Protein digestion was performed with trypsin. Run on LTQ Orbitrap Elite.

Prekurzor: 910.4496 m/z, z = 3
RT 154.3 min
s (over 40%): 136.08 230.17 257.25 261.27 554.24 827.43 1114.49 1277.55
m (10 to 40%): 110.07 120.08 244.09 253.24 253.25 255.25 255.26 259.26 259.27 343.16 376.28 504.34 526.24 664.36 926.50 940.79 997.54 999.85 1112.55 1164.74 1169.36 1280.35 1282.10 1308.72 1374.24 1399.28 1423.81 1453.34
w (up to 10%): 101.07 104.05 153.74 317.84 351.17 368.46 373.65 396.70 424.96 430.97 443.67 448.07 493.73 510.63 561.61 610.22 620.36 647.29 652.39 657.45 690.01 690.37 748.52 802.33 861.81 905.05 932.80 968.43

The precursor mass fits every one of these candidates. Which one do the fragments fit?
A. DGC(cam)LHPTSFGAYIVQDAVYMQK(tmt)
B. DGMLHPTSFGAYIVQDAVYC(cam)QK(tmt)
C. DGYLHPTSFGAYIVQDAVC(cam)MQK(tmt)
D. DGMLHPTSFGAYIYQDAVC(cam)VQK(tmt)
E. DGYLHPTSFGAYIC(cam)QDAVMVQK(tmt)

Best fit: B
Compare the matched b and y ions: 2 for A, 11 for B, 2 for C, 6 for D and 2 for E.

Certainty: 99%
Explained peaks: 376.28: y1 | 504.34: y2 | 664.36: y3 | 827.43: y4 | 926.50: y5 | 997.54: y6 | 1112.55: y7 | 554.24: b5 | 493.73: b9++ | 1114.49: b11 | 1277.55: b12 | 968.43: b9-H2O | 526.24: a5 | 244.09: int. QD | 343.16: int. VQD | 101.07: Imm-Q | 104.05: Imm-M | 110.07: Imm-H | 120.08: Imm-F | 136.08: Imm-Y | 230.17: tag ion